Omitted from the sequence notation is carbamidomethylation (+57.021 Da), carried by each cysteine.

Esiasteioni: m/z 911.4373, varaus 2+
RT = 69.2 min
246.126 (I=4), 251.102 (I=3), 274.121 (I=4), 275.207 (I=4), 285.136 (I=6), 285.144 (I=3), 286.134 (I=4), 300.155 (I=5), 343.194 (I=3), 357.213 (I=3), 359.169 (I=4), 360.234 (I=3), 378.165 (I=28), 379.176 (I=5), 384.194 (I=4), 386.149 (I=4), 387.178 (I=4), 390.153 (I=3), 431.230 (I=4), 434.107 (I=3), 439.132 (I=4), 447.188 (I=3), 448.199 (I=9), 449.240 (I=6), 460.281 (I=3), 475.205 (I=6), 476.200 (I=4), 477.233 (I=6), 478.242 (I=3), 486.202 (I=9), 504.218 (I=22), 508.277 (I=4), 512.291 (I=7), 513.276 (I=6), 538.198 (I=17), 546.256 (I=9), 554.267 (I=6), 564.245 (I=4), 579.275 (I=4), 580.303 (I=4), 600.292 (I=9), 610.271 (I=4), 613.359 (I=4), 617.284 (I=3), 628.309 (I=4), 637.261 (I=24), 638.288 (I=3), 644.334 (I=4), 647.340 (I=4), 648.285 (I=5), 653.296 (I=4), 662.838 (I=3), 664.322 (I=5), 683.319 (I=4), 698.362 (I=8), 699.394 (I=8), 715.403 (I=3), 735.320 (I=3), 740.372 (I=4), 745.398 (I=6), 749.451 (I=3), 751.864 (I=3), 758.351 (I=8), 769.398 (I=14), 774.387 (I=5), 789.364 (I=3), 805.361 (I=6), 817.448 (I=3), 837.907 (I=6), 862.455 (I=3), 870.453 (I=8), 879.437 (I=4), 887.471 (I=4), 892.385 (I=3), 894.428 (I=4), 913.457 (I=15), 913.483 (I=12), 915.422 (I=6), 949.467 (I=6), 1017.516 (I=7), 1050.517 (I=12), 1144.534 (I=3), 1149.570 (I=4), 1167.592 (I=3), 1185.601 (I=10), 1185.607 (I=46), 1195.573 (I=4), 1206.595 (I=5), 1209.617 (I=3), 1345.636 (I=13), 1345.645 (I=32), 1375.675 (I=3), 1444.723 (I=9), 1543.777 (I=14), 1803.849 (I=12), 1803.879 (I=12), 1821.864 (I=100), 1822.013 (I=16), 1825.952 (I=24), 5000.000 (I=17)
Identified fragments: 512.291 [y4]; 698.362 [y5]; 769.398 [y6]; 870.453 [y7]; 1017.516 [y8]; 1185.607 [y10]; 1345.636 [y11]; 1444.723 [y12]; 1543.777 [y13]; 378.165 [b3]; 477.233 [b4]; 637.261 [b5]; 805.361 [b7]; 1167.592 [y10-H2O]; 664.322 [y11-H2O++]; 251.102 [a2]; 449.240 [a4]; 1821.864 [precursor]; 359.169 [int TAW]; 476.200 [int CPAF]
Sequence: YDVVCPAFTAWDLHK (0.99)
Modified residues: only the fixed ones; Monoisotopic mass: 1820.8556 Da; Precursor mass error: +2.4 ppm; Bonds covered: 9 of 14; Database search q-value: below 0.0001; Precursor neutral mass: 1820.860 Da; Order not shown by the fragments: Y1-D2, P6-A7, D12-K15

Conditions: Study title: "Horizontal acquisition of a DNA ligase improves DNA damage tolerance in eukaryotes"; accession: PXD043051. The sample comes from Adineta vaga. Conditions of this sample: material: whole animal soluble protein extract. Proteins were subjected to digestion with trypsin. Spectra from timsTOF Pro.